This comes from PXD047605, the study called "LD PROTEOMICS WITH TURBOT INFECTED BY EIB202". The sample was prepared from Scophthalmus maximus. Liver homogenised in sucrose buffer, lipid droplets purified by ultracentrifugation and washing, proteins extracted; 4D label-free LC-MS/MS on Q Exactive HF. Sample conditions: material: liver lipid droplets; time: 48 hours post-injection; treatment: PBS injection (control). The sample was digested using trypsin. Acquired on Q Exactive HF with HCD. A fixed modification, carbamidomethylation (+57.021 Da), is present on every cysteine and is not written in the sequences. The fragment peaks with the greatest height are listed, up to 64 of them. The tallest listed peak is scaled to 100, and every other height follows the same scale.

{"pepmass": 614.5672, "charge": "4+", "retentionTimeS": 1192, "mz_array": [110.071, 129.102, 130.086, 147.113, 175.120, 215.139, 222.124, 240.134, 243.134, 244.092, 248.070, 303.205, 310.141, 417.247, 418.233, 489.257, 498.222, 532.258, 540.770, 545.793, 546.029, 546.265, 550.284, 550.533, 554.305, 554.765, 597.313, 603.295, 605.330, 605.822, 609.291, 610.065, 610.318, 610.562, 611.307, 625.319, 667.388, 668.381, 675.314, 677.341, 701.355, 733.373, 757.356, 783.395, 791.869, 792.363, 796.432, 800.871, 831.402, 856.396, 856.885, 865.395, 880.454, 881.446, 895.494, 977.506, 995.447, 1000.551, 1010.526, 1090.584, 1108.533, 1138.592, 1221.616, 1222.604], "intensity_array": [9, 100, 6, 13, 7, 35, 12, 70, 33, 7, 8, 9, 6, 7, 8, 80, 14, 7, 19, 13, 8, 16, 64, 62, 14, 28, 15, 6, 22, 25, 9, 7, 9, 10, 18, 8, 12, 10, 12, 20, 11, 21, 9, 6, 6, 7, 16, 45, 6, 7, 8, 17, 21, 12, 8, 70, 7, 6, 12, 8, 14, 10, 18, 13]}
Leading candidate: KVEQKIESCSQQDVELHIER
Match confidence: high, 90%
Mods: only the fixed ones | Chemical formula: C102H171N31O37S | Error: +9.1 ppm | Share of listed intensity explained: 19% | Bond coverage: 12 of 19 | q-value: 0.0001 | Residues whose order the peaks leave open: K1-I6, S10-Q11, I18-E19
Interpreted peaks:
175.120 y_1
417.247 y_3
554.305 y_4
667.388 y_5
796.432 y_6
895.494 y_7
1010.526 y_8
1138.592 y_9
677.341 y_11++
757.356 y_12++
800.871 y_13++
865.395 y_14++
791.869 y_13-H2O++
792.363 y_13-NH3++
856.396 y_14-H2O++
856.885 y_14-NH3++
610.065 prec-H2O++++
110.071 immonium H
610.318 prec-H2O++++ 13C